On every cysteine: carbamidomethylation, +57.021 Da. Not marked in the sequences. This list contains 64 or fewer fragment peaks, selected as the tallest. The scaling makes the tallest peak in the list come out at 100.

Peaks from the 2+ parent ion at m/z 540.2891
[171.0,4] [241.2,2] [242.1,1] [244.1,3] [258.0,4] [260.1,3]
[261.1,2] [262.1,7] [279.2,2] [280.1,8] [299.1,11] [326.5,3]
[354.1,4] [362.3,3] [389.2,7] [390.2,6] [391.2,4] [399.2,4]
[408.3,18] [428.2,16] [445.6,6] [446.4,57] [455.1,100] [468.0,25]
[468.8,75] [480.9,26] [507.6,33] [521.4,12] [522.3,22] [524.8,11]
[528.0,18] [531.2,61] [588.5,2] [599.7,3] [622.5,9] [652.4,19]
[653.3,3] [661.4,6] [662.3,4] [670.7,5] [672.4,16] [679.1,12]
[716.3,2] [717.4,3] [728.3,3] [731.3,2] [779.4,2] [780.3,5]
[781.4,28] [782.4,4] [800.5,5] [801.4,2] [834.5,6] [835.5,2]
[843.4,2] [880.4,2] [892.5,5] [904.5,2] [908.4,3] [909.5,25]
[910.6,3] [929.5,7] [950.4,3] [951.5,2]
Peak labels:
m/z 280.1: y2 +EK(+4.03)
m/z 408.3: y3 +Q
m/z 652.4: y5 +IM
m/z 781.4: y6 +E
m/z 909.5: y7 +Q
m/z 455.1: y7++
m/z 171.0: b2 +AV
m/z 299.1: b3 +Q
m/z 428.2: b4 +E
m/z 672.4: b6 +IM
m/z 800.5: b7 +Q
m/z 929.5: b8 +E
m/z 521.4: y4-H2O
m/z 522.3: y4-NH3
m/z 892.5: y7-NH3
m/z 446.4: y7-H2O++
m/z 531.2: parent-H2O++
m/z 653.3: y5 iso1
m/z 801.4: b7 iso1
m/z 910.6: y7 iso1
Peptide candidates:
#1 AVQEIMQEK(+4.03) - very strong
Precursor error: +0.6 ppm

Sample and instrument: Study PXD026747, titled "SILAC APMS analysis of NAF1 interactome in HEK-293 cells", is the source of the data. The sample was sourced from Homo sapiens. Experimental condition: strain: Flp-In T-REx 293; material: cells; time: 3 h induction. Proteins were proteolysed with trypsin. Run on LTQ Orbitrap Elite. MS2 resolution: low (0.5 m/z tolerance).